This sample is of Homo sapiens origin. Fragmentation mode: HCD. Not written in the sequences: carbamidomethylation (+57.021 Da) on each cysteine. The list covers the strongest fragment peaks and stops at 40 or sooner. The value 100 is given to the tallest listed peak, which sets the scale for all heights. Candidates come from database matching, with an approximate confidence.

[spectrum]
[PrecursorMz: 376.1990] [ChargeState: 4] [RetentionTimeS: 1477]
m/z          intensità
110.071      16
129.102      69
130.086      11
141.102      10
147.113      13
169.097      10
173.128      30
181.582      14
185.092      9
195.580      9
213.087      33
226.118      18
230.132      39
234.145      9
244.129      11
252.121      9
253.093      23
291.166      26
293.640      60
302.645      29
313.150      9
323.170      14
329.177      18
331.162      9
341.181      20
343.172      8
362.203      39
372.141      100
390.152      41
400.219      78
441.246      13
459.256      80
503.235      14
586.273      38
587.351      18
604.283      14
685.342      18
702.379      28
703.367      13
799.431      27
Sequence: HDHLTVPDKPAGSK
Match probability: 99%
Mods: none
Chemical formula: C65H104N20O21
Calculated monoisotopic mass: 1500.7685 Da
Backbone bonds with an ion: 12 of 13
Neutral mass: 1500.767 Da
Stretches of unproven order: H1-D2
Explained peaks: 110.071: imm. H, 129.102: y1-18, 130.086: y1-17, 141.102: int(PA-28), 147.113: y1, 169.097: int(PA), 185.092: int(PD-28), 195.580: b3(2+), 213.087: int(PD), 226.118: int(PAG), 230.132: y5(2+), 234.145: y2, 244.129: int(DK), 252.121: b4(2+), 253.093: b2, 291.166: y3, 293.640: b5-18(2+), 302.645: b5(2+), 313.150: int(PAGS), 341.181: int(PDK), 343.172: b6-18(2+), 362.203: y4, 372.141: b3-18, 390.152: b3, 400.219: y8(2+), 441.246: y5-18, 459.256: y5, 503.235: b4, 586.273: b5-18, 587.351: y6, 604.283: b5, 685.342: b6-18, 702.379: y7, 799.431: y8